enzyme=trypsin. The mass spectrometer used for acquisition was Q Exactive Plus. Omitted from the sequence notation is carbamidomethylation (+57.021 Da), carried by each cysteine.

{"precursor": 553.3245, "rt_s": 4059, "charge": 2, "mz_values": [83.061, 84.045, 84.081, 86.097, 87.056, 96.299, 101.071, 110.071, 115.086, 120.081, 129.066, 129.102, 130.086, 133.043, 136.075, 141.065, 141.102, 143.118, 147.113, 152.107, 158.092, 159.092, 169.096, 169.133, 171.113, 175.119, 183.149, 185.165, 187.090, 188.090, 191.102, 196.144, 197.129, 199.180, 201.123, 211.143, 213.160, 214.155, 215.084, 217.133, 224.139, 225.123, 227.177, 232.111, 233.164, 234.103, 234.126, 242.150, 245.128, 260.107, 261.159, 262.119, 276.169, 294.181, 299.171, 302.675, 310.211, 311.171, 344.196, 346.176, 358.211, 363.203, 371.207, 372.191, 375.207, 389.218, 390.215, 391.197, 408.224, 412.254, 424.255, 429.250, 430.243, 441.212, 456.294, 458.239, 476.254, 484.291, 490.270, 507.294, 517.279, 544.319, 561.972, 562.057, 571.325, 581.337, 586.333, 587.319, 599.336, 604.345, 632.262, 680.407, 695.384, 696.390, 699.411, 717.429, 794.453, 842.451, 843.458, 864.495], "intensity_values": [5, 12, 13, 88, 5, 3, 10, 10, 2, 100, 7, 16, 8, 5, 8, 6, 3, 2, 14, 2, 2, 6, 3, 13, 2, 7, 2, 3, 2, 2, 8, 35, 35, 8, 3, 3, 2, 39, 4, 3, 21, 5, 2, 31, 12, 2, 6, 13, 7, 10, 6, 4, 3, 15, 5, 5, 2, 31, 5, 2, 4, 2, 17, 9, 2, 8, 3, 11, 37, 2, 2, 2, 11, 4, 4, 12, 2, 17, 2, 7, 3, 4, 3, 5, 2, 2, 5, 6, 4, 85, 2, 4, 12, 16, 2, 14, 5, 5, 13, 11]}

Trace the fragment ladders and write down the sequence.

The 2+ precursor at m/z 553.3245 corresponds to a neutral mass of 1104.634 Da.

y ladder from the C-terminus, baseline water + proton = 19.018:
y1 147.113: +128.095 = K
y2 294.181: +147.068 = F
y3 408.224: +114.043 = N
y4 507.294: +99.070 = V
y5 604.345: +97.051 = P
y6 717.429: +113.084 = L/I
y7 864.495: +147.066 = F
Mass difference, last y ion to MH+: 241.15 = possibly L/I + Q

The b-ion series, read from the N-terminus, with a start of 1.007 (one proton):
b2 242.150: +241.143 = possibly L/I + Q
b3 389.218: +147.068 = F

Combined: {241.143}FLPVNFK. These steps give only the mass of each gap. Each L may be isoleucine.

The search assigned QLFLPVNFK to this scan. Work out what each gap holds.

Gap 241.143 -> QL (241.143)
Total: 1104.633 Da calculated, 1104.634 Da from the precursor.

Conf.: 0.99
Ion assignments:
- 84.045: immonium Q-NH3
- 84.081: immonium K-NH3
- 86.097: immonium L/I
- 87.056: immonium N
- 101.071: a1
- 120.081: immonium F
- 129.102: y1-H2O
- 130.086: y1-NH3
- 147.113: y1
- 169.133: internal PV-CO
- 183.149: internal LP-CO
- 197.129: internal PV
- 211.143: internal LP
- 214.155: a2
- 224.139: b2-H2O
- 225.123: b2-NH3
- 233.164: internal LF-CO
- 234.126: internal NF-CO
- 242.150: b2
- 261.159: internal LF
- 262.119: internal NF
- 276.169: y2-H2O
- 294.181: y2
- 302.675: y5++
- 310.211: internal LPV
- 311.171: internal PVN
- 358.211: internal FLP
- 371.207: b3-H2O
- 372.191: b3-NH3
- 389.218: b3
- 390.215: y3-H2O
- 391.197: y3-NH3
- 408.224: y3
- 424.255: internal LPVN
- 458.239: internal PVNF
- 484.291: b4-H2O
- 490.270: y4-NH3
- 507.294: y4
- 544.319: prec-H2O++
- 587.319: y5-NH3
- 604.345: y5
- 680.407: b6-H2O
- 717.429: y6
- 794.453: b7-H2O
- 864.495: y7